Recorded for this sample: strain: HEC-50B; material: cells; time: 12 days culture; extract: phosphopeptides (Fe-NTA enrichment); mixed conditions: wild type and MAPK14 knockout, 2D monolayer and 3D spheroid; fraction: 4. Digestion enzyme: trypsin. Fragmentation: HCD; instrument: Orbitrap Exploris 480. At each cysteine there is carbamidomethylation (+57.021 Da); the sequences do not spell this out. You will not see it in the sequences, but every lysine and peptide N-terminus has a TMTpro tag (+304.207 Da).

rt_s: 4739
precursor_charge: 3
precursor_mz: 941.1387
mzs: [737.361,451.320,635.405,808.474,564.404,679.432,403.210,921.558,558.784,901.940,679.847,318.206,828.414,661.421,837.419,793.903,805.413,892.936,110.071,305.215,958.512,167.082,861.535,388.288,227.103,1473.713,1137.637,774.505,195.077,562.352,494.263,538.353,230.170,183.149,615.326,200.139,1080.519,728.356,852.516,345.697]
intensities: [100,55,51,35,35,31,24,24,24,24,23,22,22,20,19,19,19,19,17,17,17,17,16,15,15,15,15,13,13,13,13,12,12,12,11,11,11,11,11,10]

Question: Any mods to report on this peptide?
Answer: Yes. On the peptide: phosphorylation on S6.

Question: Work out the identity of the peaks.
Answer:
451.320  y1
564.404  y2
679.432  y3
808.474  y4
921.558  y5
1137.637  y7
345.697  b3^2
805.413  b4
403.210  b4^2
661.421  y3-H2O
494.263  b6-H3PO4^2
558.784  b7-H3PO4^2
615.326  b8-H3PO4^2
679.847  b9-H3PO4^2
1473.713  b10-H3PO4
737.361  b10-H3PO4^2
793.903  b11-H3PO4^2
837.419  b12-H3PO4^2
901.940  b13-H3PO4^2
1080.519  b16-H3PO4^2
305.215  tag ion

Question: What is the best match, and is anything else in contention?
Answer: {"RNDDIS[Phospho]ELEDLSELEDLK": 0.99}

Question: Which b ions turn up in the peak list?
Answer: b3 and b4.

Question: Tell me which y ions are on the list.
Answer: y1, y2, y3, y4, y5 and y7.

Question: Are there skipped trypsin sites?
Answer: 1 missed, following R1.

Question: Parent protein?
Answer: SWI/SNF-related matrix-associated actin-dependent regulator of chromatin subfamily A containing DEAD/H box 1 (SMARCAD1, Q9H4L7), residues 141 to 158.